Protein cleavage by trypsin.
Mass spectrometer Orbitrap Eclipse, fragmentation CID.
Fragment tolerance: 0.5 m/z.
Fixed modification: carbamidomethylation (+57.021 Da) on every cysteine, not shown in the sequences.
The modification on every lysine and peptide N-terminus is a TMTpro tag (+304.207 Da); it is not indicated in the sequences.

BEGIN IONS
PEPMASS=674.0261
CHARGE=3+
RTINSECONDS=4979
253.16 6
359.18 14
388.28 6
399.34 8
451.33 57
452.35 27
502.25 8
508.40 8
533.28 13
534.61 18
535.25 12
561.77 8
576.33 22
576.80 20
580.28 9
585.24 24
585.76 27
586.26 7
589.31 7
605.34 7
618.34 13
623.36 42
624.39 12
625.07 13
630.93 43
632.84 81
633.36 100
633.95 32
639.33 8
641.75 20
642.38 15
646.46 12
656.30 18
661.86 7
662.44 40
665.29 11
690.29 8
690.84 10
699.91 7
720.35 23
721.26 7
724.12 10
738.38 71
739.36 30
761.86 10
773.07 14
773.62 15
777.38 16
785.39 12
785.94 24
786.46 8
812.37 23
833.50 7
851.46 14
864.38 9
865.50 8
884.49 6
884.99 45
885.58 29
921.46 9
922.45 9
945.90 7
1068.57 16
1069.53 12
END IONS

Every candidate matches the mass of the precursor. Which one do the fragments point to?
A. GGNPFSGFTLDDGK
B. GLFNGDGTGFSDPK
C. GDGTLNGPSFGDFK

Option A, GGNPFSGFTLDDGK.

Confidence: 99%
Matched peaks: b10-H2O++ (632.84) | y4 (738.38) | y1 (451.33) | y3 (623.36) | y4 iso1 (739.36) | b9++ (585.76) | y4-H2O (720.35) | b9-H2O++ (576.33) | b10++ (641.75) | b8 (1068.57) | b5 (777.38) | y5 (851.46) | b3 (533.28) | b8 iso1 (1069.53) | b8++ (535.25) | b13++ (785.39) | y3 iso1 (624.39) | b7 (921.46) | b6 (864.38) | y2 (508.40) | y3-H2O (605.34) | y5-H2O (833.50) | y4-H2O iso1 (721.26)